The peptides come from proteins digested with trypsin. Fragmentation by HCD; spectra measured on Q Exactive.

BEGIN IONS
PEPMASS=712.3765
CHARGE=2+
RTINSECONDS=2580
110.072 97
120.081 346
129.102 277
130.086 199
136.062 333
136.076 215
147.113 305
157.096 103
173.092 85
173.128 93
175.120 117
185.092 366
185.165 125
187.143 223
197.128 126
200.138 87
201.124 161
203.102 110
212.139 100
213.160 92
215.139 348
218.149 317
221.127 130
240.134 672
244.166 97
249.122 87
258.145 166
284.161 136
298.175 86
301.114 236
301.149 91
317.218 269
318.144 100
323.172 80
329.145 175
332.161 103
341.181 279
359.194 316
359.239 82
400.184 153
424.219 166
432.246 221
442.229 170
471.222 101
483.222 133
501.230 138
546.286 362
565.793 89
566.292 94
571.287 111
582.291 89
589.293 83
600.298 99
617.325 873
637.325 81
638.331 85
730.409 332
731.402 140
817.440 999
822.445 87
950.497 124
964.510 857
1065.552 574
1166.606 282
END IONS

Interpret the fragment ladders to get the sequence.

Precursor m/z 712.3765, charge 2+, neutral mass 1422.738 Da.

y ladder, starting at 19.018 for water plus a proton, read from the C-terminus:
y1 147.113: +128.095 = K
y2 218.149: +71.036 = A
y3 317.218: +99.069 = V
y4 432.246: +115.028 = D
y5 546.286: +114.040 = N
y6 617.325: +71.039 = A
y7 730.409: +113.084 = L/I
y8 817.440: +87.031 = S
y9 964.510: +147.070 = F
y10 1065.552: +101.042 = T
y11 1166.606: +101.054 = T
MH+ minus the last y ion: 257.14 = a mass that would fit E + K, or R + T

b ladder (N-terminus first), start = proton (1.007):
b? 258.145: +257.138 = a mass that would fit E + K, or R + T
b? 359.194: +101.049 = T

Combined: [257.138]TTFSLANDVAK. These steps give only the mass of each gap. Any L could be I.

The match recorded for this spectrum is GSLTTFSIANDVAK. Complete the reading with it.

Gap 257.138 -> GSL (257.138)
Total: 1422.735 Da calculated, 1422.738 Da from the precursor.

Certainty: very strong, 99%
Marked peaks:
y(1)	147.113
y(2)	218.149
y(3)	317.218
y(4)	432.246
y(5)	546.286
y(6)	617.325
y(7)	730.409
y(8)	817.440
y(9)	964.510
y(10)	1065.552
y(11)	1166.606
b(3)	258.145
b(4)	359.194
y(1)-H2O	129.102
y(1)-NH3	130.086
y(2)-H2O	200.138
y(2)-NH3	201.124
y(6)-NH3	600.298
b(3)-H2O	240.134
b(4)-H2O	341.181
b(5)-H2O	442.229
b(6)-H2O	589.293
internal TT-H2O	185.092
internal LT-CO	187.143
internal LT-H2O	197.128
internal TT	203.102
internal LT	215.139
internal TF-CO	221.127
internal TF	249.122
internal AND	301.114
internal NDV	329.145
internal ANDV	400.184
F immonium	120.081